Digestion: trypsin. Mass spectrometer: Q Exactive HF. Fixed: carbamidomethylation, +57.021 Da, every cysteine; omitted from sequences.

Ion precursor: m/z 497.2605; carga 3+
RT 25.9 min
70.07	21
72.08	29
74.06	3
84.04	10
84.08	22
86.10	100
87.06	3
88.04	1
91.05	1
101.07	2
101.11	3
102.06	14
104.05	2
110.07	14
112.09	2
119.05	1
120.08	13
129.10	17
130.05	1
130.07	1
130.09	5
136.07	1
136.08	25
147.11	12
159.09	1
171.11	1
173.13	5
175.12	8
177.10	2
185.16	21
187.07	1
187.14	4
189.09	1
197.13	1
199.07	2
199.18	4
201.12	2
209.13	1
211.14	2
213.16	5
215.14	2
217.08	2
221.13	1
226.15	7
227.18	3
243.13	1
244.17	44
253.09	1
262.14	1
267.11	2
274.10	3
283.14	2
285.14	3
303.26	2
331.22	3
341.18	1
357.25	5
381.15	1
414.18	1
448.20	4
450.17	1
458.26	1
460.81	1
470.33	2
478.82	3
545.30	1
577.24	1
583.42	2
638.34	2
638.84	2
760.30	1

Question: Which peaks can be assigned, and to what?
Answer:
ion	m/z
Imm-P	70.07
y1^2+	74.06
Imm-E-18	84.04
Imm-K-17	84.08
Imm-L/I	86.10
Imm-N	87.06
Imm-K	101.11
Imm-E	102.06
Imm-H	110.07
Imm-F	120.08
y1-18	129.10
y1-17	130.09
Imm-Y	136.08
y1	147.11
int SE-28	189.09
int SE-18	199.07
int LL-28	199.18
int IP	211.14
int EL-28	215.14
int SE	217.08
y2-18	226.15
int LL	227.18
int EL	243.13
y2	244.17
int HE	267.11
a2	283.14
int FH	285.14
y3	357.25
b6-17^2+	381.15
int FHE	414.18
b3	448.20
y4	470.33
b4	577.24
y5	583.42
b6-18	760.30

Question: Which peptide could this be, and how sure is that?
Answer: YFHENSELLIPK (near certain)

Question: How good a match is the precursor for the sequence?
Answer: The deviation from the calculated m/z of 497.2610 is -1.1 ppm.

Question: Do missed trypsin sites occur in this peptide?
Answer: No missed sites.

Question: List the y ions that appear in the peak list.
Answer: y1, y2, y3, y4 and y5.